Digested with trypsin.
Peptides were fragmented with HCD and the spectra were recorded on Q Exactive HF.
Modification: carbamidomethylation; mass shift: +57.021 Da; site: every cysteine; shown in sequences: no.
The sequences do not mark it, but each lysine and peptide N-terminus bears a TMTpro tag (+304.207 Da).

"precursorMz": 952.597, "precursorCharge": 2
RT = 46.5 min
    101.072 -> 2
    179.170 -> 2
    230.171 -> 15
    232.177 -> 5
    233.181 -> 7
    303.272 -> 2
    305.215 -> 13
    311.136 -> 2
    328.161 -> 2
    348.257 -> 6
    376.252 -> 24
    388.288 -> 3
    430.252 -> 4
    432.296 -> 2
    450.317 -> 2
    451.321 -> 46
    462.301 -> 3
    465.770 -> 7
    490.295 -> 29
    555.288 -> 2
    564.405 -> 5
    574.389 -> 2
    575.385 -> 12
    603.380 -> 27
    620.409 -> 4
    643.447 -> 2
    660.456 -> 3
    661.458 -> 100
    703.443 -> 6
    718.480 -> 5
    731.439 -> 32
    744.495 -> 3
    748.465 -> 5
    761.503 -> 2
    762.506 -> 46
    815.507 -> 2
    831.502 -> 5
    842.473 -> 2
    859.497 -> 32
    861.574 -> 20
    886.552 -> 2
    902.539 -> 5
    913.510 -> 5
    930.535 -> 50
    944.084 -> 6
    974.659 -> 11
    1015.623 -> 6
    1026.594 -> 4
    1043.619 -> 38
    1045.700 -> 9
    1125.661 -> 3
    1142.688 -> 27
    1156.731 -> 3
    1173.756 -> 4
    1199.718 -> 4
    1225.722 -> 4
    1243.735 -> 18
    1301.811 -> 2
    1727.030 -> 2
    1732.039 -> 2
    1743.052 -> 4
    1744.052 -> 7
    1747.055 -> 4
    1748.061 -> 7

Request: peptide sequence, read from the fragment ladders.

The precursor m/z of 952.597 at charge 2+ translates to a neutral mass of 1903.179 Da.

Starting from water plus a proton (19.018), the y series reads from the C-terminus:
y1 451.321: +432.303 = K(+304.21)
y2 564.405: +113.084 = L/I
y3 661.458: +97.053 = P
y4 762.506: +101.048 = T
y5 861.574: +99.068 = V
y6 974.659: +113.085 = L/I
y7 1045.700: +71.041 = A
y8 1173.756: +128.056 = Q
y9 1301.811: +128.055 = Q
MH+ minus the last y ion: 602.38 = an open gap

b series, read from the N-terminus, starting from a proton (1.007):
b1 376.252: +375.245 = A with the terminal +304.21
b2 490.295: +114.043 = N
b3 603.380: +113.085 = L/I
b4 731.439: +128.059 = Q
b5 859.497: +128.058 = Q
b6 930.535: +71.038 = A
b7 1043.619: +113.084 = L/I
b8 1142.688: +99.069 = V
b9 1243.735: +101.047 = T
End of the b ladder to MH+ - H2O: 642.44 = an open gap

Peptide match ANLQQAIVTPLK; calc. mass 1903.175 Da. Caveat: nothing in these steps tells L from I.

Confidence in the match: confident, 99%
Explained peaks: 101.072 Imm-Q, 305.215 cleaved tag, 328.161 int QQA, 348.257 a1, 376.252 b1, 451.321 y1, 462.301 a2, 490.295 b2, 564.405 y2, 575.385 a3, 603.380 b3, 643.447 y3-H2O, 661.458 y3, 703.443 a4, 731.439 b4, 744.495 y4-H2O, 762.506 y4, 831.502 a5, 842.473 b5-NH3, 859.497 b5, 861.574 y5, 902.539 a6, 913.510 b6-NH3, 930.535 b6, 944.084 p-NH3++, 974.659 y6, 1015.623 a7, 1026.594 b7-NH3, 1043.619 b7, 1045.700 y7, 1125.661 b8-NH3, 1142.688 b8, 1156.731 y8-NH3, 1173.756 y8, 1225.722 b9-H2O, 1243.735 b9, 1301.811 y9